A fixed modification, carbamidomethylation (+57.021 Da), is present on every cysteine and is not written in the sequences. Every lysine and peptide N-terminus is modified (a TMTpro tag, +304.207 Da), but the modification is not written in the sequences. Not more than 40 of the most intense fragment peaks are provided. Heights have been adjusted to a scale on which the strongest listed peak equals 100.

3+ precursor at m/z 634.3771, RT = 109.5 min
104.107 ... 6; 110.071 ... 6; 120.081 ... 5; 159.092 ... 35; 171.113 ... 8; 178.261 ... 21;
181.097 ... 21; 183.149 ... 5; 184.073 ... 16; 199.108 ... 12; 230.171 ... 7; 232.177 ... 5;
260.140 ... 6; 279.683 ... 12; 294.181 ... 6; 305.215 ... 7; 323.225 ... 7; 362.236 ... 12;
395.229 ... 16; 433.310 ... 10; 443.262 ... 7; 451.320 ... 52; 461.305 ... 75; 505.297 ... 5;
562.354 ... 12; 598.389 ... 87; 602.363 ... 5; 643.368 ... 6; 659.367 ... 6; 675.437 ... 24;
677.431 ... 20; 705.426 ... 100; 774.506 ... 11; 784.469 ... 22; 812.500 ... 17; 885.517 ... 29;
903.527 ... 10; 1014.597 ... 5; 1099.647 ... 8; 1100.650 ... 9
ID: GVPFPTLTWFK
Certainty: 0.99
Alternatives: -
Modifications: only the fixed ones
Monoisotopic mass: 1900.1108 Da
Error: -0.7 ppm
Explained intensity: 72%
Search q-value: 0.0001
Source protein: Titin (Ttn, A2ASS6)
Protein positions: 17931-17941
Protein's organism: Mus musculus
Order taken from the database: P3-F4
Assignments: 705.426 [b4], 598.389 [y2], 461.305 [b2], 451.320 [y1], 159.092 [immonium W], 885.517 [y4], 784.469 [y3], 181.097 [int(PT-H2O)], 677.431 [a4], 362.236 [b1], 199.108 [int(PT)], 903.527 [b6], 433.310 [a2], 1100.650 [y6 isotope], 1099.647 [y6], 171.113 [int(PT-CO)], 443.262 [y4++], 305.215 [tag ion], 120.081 [immonium F]

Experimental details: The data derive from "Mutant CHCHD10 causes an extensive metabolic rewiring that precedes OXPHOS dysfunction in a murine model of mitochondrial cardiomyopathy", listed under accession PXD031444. The analysed material came from Mus musculus. The sample: material: heart. The protease here was trypsin. Note that the data were acquired on Orbitrap Fusion Lumos with HCD fragmentation.